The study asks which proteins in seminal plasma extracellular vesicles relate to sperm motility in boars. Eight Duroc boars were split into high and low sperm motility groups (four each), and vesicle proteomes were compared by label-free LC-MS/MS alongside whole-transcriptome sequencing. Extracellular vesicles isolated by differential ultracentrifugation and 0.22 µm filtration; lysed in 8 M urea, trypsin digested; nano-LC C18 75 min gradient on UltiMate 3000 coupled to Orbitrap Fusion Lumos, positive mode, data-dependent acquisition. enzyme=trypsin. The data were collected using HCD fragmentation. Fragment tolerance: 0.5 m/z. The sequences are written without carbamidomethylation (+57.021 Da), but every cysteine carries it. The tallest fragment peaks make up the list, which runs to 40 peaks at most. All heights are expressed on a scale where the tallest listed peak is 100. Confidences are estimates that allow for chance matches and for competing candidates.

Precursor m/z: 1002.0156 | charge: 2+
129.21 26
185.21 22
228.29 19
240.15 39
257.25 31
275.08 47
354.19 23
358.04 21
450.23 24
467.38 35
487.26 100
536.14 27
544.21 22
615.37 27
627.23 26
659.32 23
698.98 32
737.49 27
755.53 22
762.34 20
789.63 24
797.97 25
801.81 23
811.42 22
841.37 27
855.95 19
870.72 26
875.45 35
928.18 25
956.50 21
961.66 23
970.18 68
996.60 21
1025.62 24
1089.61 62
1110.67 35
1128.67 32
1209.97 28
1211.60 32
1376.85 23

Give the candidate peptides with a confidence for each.
[Gln->pyro-Glu]-QKNLCTWTILM[Oxidation]KPDQK, near certain

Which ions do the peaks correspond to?
y4 at 487.26 | y9 at 1089.61 | y2 at 275.08 | b2 at 240.15 | b4 at 467.38 | y7 at 875.45 | b9 at 1128.67 | y2-H2O at 257.25 | y5 at 615.37 | y1-H2O at 129.21 | b5 at 627.23 | b4-NH3 at 450.23 | y11 at 1376.85 | b3 at 354.19 | y6 at 762.34